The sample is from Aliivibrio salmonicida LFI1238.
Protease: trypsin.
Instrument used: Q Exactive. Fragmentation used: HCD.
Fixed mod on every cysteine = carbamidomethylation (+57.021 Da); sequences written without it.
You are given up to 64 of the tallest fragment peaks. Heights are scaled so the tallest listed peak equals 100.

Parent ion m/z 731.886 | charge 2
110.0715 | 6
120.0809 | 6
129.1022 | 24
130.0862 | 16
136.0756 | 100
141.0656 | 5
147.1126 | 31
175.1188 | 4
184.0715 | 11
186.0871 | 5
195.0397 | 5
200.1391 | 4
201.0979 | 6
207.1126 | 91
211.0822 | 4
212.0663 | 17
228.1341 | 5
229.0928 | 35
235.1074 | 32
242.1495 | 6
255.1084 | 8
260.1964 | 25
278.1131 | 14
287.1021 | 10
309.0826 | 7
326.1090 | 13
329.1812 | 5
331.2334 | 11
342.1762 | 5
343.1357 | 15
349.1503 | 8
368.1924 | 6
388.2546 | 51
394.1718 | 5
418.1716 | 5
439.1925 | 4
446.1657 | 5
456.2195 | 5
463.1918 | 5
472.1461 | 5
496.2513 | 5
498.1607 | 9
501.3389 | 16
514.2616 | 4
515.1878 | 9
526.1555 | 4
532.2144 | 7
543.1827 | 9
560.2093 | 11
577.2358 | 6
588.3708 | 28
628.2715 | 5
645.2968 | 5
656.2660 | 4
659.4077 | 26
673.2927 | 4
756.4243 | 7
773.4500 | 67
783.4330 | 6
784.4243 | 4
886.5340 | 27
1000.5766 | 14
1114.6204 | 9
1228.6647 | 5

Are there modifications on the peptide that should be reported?
Modifications to report: none.

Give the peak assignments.
y1 +K = 147.1126, y2 +L = 260.1964, y3 +A = 331.2334, y4 +G = 388.2546, y5 +I = 501.3389, y6 +S = 588.3708, y7 +A = 659.4077, y8 +N = 773.4500, y9 +I = 886.5340, y10 +N = 1000.5766, y11 +N = 1114.6204, y12 +N = 1228.6647, b2 +AY = 235.1074, b3 +N = 349.1503, b4 +N = 463.1918, b5 +N = 577.2358, y1-H2O = 129.1022, y1-NH3 = 130.0862, y8-NH3 = 756.4243, b4-NH3 = 446.1657, b5-NH3 = 560.2093, b6-NH3 = 673.2927, a2 = 207.1126, NA internal = 186.0871, NI-CO internal = 200.1391, NN-CO internal = 201.0979, NI internal = 228.1341, NN internal = 229.0928, IGA internal = 242.1495, YN internal = 278.1131, ASIG internal = 329.1812, NNI internal = 342.1762, NNN internal = 343.1357, NNNI internal = 456.2195, imm. Y = 136.0756

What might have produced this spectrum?
  AYNNNINASIGALK | very strong

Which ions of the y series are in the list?
y1, y2, y3, y4, y5, y6, y7, y8, y9, y10, y11 and y12.

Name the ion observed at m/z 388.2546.
What appears at m/z 388.2546 is y4, namely the last 4 residues (GALK), charge 1+.